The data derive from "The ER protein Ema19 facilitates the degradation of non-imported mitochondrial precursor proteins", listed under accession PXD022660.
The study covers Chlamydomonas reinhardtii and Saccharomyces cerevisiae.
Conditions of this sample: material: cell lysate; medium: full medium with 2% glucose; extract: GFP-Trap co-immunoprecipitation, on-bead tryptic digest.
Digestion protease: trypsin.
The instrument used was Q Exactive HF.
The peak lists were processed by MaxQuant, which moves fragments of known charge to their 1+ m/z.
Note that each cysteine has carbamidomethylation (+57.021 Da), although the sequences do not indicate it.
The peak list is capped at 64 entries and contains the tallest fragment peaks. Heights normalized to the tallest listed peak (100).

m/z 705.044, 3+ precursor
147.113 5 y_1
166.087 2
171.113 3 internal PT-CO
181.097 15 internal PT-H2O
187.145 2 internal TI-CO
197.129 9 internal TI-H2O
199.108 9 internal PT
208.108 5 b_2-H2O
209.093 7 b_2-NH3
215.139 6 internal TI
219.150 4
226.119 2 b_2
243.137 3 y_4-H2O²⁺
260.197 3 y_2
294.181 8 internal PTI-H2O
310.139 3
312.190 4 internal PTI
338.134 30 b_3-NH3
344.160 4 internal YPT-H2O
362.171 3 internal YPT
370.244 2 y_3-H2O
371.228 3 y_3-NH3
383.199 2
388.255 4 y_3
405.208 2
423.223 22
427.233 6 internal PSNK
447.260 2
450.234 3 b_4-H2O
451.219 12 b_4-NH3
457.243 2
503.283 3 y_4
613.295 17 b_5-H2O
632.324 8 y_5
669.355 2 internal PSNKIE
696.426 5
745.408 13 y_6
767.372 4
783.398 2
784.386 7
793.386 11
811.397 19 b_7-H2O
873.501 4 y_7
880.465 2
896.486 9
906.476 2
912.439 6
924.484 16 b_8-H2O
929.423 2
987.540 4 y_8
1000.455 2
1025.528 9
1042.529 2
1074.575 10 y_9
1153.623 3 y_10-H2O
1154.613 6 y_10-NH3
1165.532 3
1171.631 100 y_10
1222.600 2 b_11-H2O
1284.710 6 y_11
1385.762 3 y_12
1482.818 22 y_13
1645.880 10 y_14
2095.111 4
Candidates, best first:
1. QPEIYPTIPSNKIEDQLK [secure]
Mods: none
Elemental formula: C95H153N23O31
Share of listed intensity explained: 79%
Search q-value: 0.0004
Protein: Translocation protein SEC62 (SEC62, P21825)
Residues: 68-85
Observed mass: 2112.110 Da
Residues whose order the peaks leave open: Q1-P2, E3-I4